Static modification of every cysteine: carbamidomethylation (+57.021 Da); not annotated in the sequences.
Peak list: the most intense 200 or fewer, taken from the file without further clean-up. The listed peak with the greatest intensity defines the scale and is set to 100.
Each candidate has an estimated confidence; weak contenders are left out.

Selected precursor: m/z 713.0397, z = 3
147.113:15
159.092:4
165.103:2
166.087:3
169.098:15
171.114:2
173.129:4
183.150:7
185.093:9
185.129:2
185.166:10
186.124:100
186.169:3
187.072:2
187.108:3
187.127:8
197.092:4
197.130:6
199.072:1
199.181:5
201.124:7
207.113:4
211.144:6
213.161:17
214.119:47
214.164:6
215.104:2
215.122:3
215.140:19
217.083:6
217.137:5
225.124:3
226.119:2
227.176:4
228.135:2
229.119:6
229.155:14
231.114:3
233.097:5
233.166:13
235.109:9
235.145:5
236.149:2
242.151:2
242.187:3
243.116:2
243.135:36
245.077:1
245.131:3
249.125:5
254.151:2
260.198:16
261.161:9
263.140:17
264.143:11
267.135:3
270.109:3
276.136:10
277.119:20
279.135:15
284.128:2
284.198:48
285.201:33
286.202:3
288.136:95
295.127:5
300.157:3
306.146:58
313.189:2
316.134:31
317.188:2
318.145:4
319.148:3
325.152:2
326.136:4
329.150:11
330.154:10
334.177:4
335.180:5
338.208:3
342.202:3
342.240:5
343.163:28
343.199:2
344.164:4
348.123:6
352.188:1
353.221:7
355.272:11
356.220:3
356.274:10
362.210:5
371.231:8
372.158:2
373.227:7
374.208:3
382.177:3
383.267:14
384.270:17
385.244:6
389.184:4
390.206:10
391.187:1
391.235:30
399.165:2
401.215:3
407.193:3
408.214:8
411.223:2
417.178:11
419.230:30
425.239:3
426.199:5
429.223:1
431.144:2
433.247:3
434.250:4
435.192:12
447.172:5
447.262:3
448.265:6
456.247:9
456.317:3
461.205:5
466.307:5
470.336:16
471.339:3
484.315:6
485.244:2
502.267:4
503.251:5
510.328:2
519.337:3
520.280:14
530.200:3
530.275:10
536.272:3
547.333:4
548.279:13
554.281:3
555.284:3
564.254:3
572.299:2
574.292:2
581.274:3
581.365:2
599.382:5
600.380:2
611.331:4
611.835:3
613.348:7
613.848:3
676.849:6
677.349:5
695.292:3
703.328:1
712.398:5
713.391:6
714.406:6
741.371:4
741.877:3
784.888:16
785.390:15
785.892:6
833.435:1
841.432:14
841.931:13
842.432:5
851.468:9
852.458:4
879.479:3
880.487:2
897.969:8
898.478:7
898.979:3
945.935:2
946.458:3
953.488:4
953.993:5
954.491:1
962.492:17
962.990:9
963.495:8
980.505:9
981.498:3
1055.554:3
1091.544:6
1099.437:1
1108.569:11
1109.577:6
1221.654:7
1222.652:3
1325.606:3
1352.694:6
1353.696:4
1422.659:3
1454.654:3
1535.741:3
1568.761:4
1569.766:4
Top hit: NVELLSEMIQEHDEPILK (99%)
Modified residues: none | Formula: C93H153N23O32S | Calculated monoisotopic mass: 2136.0773 Da | Mass error: +9.3 ppm | Bond coverage: 14 of 17 | Protein's organism: Nematostella vectensis | Observed mass: 2136.097 Da | Residues the ladder does not order: N1-V2, H12-D13, P15-I16
Annotated peaks: a2 at 186.124, b2 at 214.119, b3 at 343.163, y16^2 at 962.492, y4 at 470.336, y2 at 260.198, y13^2 at 784.888, y1 at 147.113, y13^2 13C at 785.390, y14^2 at 841.432, y14^2 13C at 841.931, y9 at 1108.569, y3-H2O at 355.272, y7 at 851.468, y16^2 13C at 962.990, y8 at 980.505, b4 at 456.247, y15^2 at 897.969, y16^2 13C2 at 963.495, y15^2 13C at 898.478, y10 at 1221.654, y11^2 at 676.849, internal-SEM at 348.123, y9 13C at 1109.577, y9-NH3 at 1091.544, y11 at 1352.694, y13^2 13C2 at 785.892, y16-H2O^2 13C at 953.993, y5 at 599.382, y11^2 13C at 677.349, y14^2 13C2 at 842.432, internal-LSEM at 461.205, y10^2 at 611.331, y12^2 at 741.371, b3-NH3 at 326.136, b3 13C at 344.164, y16-H2O^2 at 953.488, y13 at 1568.761, b2-NH3 at 197.092, y13 13C at 1569.766, y11 13C at 1353.696, b2 13C at 215.122, internal-ELL at 356.220, y15^2 13C2 at 898.979, y10 13C at 1222.652, internal-VEL at 342.202, y4 13C at 471.339, y12^2 13C at 741.877, y10^2 13C at 611.835, y2-H2O at 242.187, internal-ELL-H2O at 338.208, y5 13C at 600.380, y5-H2O at 581.365, b3-H2O at 325.152, y16-H2O^2 13C2 at 954.491

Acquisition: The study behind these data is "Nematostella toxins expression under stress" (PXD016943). The sample comes from Nematostella vectensis. Sample conditions: material: whole polyps (3 females pooled); strain: North Carolina population; treatment: control (20 °C, normal conditions). enzyme=trypsin. Run on Q Exactive, fragmented with HCD.